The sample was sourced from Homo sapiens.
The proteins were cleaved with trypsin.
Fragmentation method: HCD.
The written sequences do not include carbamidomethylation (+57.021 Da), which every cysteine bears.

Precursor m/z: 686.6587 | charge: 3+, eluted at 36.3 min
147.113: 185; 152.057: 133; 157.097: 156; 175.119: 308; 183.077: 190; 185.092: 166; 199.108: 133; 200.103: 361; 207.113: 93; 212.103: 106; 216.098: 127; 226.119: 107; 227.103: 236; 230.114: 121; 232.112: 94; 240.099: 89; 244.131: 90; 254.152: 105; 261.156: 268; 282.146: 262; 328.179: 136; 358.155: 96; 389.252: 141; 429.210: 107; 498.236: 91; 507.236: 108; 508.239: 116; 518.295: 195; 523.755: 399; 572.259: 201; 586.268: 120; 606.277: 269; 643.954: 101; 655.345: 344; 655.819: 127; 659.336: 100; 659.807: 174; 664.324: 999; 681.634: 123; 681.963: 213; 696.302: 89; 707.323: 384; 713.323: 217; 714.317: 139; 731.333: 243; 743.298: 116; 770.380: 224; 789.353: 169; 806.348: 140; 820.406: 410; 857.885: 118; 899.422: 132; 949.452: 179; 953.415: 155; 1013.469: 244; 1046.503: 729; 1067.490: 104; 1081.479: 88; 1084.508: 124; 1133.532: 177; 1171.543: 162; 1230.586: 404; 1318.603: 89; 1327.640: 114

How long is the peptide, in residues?
Residues: 19.

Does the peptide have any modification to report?
No, none to report.

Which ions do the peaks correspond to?
y1 147.113
internal SP-28 157.097
b2-17 183.077
internal SP 185.092
internal PE-28 199.108
b2 200.103
internal QT-18 212.103
internal SQ 216.098
internal PE 227.103
internal QT 230.114
y2-17 244.131
y2 261.156
internal SPP 282.146
b4 429.210
b5-18 498.236
internal PPSPE 508.239
y9^2+ 523.755
y5 606.277
y12^2+ 664.324
y6 707.323
b7-18 713.323
b7 731.333
y7 820.406
y8 949.452
y9 1046.503
y10 1133.532
y11 1230.586
y12 1327.640

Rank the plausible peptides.
- AQQTSQSPPSPELTSEENK: 99%

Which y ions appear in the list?
y1, y2, y5, y6, y7, y8, y9, y10, y11 and y12.

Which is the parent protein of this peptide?
Heat shock protein 105 kDa (HSPH1, Q92598), residues 548 to 566.

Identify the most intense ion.
The signal at m/z 664.324 is annotated y12^2+: the last 12 residues (PPSPELTSEENK), charge 2+.